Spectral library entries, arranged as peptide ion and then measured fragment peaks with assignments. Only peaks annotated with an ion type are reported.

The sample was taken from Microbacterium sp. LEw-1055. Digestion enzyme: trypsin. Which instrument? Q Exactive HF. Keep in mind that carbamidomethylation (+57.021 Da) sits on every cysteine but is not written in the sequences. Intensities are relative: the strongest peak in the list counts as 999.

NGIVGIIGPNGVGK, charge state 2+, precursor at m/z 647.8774
129.1025 171 = y1-18 | 144.0769 350 = a2 | 172.0720 981 = b2 | 204.1346 164 = y2 | 268.1303 94 = b3-17 |
285.1559 999 = b3 | 360.2253 93 = y4 | 384.2301 94 = b4 | 571.3163 177 = y6 | 628.3408 473 = y7 |
741.4237 149 = y8 | 911.5246 157 = y10 | 1010.5952 144 = y11
How sure: 0.99

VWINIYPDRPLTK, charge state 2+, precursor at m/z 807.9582
129.1026 68 = y1-18 | 136.0754 70 = immonium Y | 147.1128 112 = y1 | 159.0918 253 = immonium W | 200.1397 84 = internal IN-28 |
228.1355 409 = internal IN | 258.1602 463 = a2 | 286.1548 999 = b2 | 341.2161 74 = internal INI | 369.1891 95 = internal PDR |
513.2844 87 = b4 | 614.3993 218 = y5 | 826.4783 579 = y7 | 989.5376 513 = y8 | 1102.6246 117 = y9 |
1216.6642 319 = y10
How sure: 0.90

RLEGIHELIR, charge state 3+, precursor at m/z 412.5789
86.0969 401 = immonium L/I | 110.0717 999 = immonium H | 112.0867 57 = immonium R-17 | 175.1192 274 = y1 | 401.2880 63 = y3 |
456.2543 75 = b4 | 530.3301 92 = y4 | 541.3449 106 = a5 | 569.3417 179 = b5
How sure: 0.99